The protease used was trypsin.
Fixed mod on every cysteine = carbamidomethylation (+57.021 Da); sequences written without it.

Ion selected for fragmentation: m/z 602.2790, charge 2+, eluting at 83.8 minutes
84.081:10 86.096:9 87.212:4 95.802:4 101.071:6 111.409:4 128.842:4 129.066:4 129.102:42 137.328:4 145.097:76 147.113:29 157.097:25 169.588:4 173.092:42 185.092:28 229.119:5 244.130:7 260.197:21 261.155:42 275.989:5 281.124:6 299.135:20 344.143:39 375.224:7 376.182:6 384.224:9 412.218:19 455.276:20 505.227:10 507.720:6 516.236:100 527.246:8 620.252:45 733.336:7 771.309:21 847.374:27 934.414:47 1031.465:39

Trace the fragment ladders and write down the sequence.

The neutral mass is 1202.543 Da for the 2+ precursor at m/z 602.2790.

y series, C-terminal residue first, counted from water plus a proton (19.018):
y1 147.113: +128.095 = K
y2 261.155: +114.042 = N
y3 376.182: +115.027 = D
y4 505.227: +129.045 = E
y5 620.252: +115.025 = D
y6 733.336: +113.084 = L/I
y7 847.374: +114.038 = N
y8 934.414: +87.040 = S
y9 1031.465: +97.051 = P
Difference between MH+ and the last y ion: 172.09 = a gap, perhaps A + T

The steps fix (172.09 Da)PSNLDEDNK, where a mass stands for residues that they leave open. I and L are not distinguished.

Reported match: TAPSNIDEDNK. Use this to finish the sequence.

172.09 = TA (calculated 172.085)
The peptide's calculated mass is 1202.542 Da.

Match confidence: very strong
Annotated peaks:
- y1, 147.113
- y2, 261.155
- y3, 376.182
- y4, 505.227
- y5, 620.252
- y6, 733.336
- y7, 847.374
- y8, 934.414
- y9, 1031.465
- y9 2+, 516.236
- b2, 173.092
- y1-H2O, 129.102
- y2-NH3, 244.130
- y9-NH3 2+, 507.720
- a2, 145.097
- int(PS-CO), 157.097
- int(PS), 185.092
- int(ID), 229.119
- int(PSN-H2O), 281.124
- int(PSN), 299.135
- int(PSNI), 412.218
- int(PSNID), 527.246
- immonium K-NH3, 84.081
- immonium L/I, 86.096